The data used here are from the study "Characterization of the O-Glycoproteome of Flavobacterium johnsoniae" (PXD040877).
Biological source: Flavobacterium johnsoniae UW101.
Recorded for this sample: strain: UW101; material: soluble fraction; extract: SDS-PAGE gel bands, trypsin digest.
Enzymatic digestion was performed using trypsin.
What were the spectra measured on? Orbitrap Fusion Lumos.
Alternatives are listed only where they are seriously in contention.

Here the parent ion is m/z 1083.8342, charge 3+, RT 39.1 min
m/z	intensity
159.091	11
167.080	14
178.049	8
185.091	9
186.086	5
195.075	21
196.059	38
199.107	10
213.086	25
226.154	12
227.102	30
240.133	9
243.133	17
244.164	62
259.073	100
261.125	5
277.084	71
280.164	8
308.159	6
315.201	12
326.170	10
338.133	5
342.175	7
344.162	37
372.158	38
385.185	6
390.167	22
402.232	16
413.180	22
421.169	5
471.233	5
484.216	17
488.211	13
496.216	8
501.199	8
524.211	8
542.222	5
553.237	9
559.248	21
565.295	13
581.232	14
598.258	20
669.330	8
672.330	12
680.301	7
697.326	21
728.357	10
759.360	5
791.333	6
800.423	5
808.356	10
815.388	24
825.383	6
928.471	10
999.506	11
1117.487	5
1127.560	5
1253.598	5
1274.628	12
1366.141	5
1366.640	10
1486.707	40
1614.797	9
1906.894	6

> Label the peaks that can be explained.
244.164 = y2, 315.201 = y3, 402.232 = y4, 565.295 = y5, 728.357 = y6, 815.388 = y7, 928.471 = y8, 999.506 = y9, 1127.560 = y10, 1274.628 = y11, 1486.707 = y13, 1614.797 = y14, 1906.894 = y16, 1366.141 = y23(2+), 277.084 = b2, 390.167 = b3, 226.154 = y2-H2O, 213.086 = b2-CH4SO, 259.073 = b2-H2O, 326.170 = b3-CH4SO, 372.158 = b3-H2O, 501.199 = b4-H2O, 1117.487 = b18-NH3(2+), 186.086 = AN internal, 199.107 = EP-CO internal, 227.102 = EP internal, 243.133 = IE internal, 261.125 = M[+15.9949]I internal, 342.175 = NVQ internal, 413.180 = PEW internal, 421.169 = QYE internal, 471.233 = WANV internal, 484.216 = PEWA internal, 488.211 = PDFQ internal, 542.222 = EPEW internal, 559.248 = PDFQA internal, 598.258 = PEWAN internal, 672.330 = PDFQAI internal, 697.326 = PEWANV internal, 159.091 = W immonium, 1366.640 = y23(2+) isotope

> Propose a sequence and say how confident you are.
EM[+15.9949]IEPEWANVQYEKPDFQAISYYSAPK, 0.99

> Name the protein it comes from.
FeS assembly protein SufB (Fjoh_1184, A5FKQ8), residues 66 to 92.

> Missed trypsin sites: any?
None present.

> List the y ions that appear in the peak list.
y2, y3, y4, y5, y6, y7, y8, y9, y10, y11, y13, y14, y16 and y23.

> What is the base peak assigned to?
The annotation at m/z 259.073 is b2-H2O, which stands for the first 2 residues (EM), charge 1+ after loss of water.